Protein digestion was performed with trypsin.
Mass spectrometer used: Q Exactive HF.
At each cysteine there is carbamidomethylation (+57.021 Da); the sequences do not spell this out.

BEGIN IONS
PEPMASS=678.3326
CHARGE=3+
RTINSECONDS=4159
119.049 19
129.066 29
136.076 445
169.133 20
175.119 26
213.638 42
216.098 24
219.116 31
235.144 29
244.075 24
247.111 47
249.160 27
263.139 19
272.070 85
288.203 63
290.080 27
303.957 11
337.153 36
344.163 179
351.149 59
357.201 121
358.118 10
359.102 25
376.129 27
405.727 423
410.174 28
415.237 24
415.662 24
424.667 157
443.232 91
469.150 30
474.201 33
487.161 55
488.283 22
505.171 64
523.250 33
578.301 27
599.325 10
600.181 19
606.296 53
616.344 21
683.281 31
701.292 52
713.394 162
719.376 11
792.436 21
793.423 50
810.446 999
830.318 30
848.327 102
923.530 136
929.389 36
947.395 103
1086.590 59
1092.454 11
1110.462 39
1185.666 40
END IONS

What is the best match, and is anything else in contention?
ECSQPVM(+15.99)VYIPPQAELR
Conf.: 99%

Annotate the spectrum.
m/z 136.076: immonium Y
m/z 175.119: y1
m/z 216.098: SQ internal
m/z 219.116: VM(+15.99)-28 internal
m/z 235.144: VY-28 internal
m/z 247.111: VM(+15.99) internal
m/z 263.139: VY internal
m/z 272.070: b2-18
m/z 288.203: y2
m/z 290.080: b2
m/z 344.163: PVM(+15.99) internal
m/z 357.201: y6(2+)
m/z 358.118: CSQ-18 internal
m/z 359.102: b3-18
m/z 376.129: CSQ internal
m/z 405.727: y7(2+)
m/z 410.174: M(+15.99)VY internal
m/z 443.232: PVM(+15.99)V internal
m/z 487.161: b4-18
m/z 488.283: y4
m/z 505.171: b4
m/z 523.250: PPQAE internal
m/z 606.296: PVM(+15.99)VY internal
m/z 616.344: y5
m/z 683.281: b6-18
m/z 701.292: b6
m/z 713.394: y6
m/z 719.376: PVM(+15.99)VYI internal
m/z 792.436: y7-18
m/z 793.423: y7-17
m/z 810.446: y7
m/z 830.318: b7-18
m/z 848.327: b7
m/z 923.530: y8
m/z 929.389: b8-18
m/z 947.395: b8
m/z 1086.590: y9
m/z 1092.454: b9-18
m/z 1110.462: b9
m/z 1185.666: y10

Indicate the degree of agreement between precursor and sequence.
The error is +0.1 ppm, given a calculated m/z of 678.3325.

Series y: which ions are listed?
y1, y2, y4, y5, y6, y7, y8, y9 and y10.

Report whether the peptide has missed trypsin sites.
No missed cleavages.